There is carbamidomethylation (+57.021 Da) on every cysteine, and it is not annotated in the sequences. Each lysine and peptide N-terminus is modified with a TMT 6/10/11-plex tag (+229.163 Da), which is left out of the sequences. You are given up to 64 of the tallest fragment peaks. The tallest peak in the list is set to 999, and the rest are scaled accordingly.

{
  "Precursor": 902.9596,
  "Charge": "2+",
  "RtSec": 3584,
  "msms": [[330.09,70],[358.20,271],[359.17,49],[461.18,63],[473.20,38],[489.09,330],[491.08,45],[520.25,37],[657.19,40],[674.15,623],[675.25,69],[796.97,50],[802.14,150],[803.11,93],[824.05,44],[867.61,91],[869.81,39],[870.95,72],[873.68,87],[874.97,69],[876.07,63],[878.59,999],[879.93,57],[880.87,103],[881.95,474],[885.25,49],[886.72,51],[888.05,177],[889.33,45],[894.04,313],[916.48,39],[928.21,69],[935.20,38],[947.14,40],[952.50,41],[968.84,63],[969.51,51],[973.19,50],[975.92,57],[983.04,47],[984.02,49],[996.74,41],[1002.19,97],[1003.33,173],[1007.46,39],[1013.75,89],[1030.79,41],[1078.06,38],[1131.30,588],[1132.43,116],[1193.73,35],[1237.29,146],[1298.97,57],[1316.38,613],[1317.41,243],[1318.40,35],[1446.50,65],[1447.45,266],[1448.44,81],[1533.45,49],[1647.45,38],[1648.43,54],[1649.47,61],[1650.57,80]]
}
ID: QMPSESLEPAFSPR [99%]
Calculated mass: 1803.9028 Da; Mass error: +1.0 ppm; Intensity explained: 51%; Bond coverage: 8 of 13; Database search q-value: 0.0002; Protein: BRISC complex subunit Abraxas 2 (Abraxas2, Q3TCJ1); Residues: 269-282; Observed mass: 1803.905 Da
Fragment annotation:
a1 330.09
b1 358.20
b1 isotope 359.17
a2 461.18
b2 489.09
y6-NH3 657.19
y6 674.15
y6 isotope 675.25
b5 802.14
b6 889.33
p-H2O^2 894.04
b7 1002.19
y9 1003.33
b8 1131.30
y12 1316.38
y12 isotope 1317.41
b11 1446.50
y13 1447.45
y13 isotope 1448.44
b12 1533.45

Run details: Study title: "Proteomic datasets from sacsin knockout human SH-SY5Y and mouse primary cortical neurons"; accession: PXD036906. The sample originates from Mus musculus. The digest was prepared with trypsin. Ions fragmented via CID. MS2 resolution: low (0.5 m/z tolerance).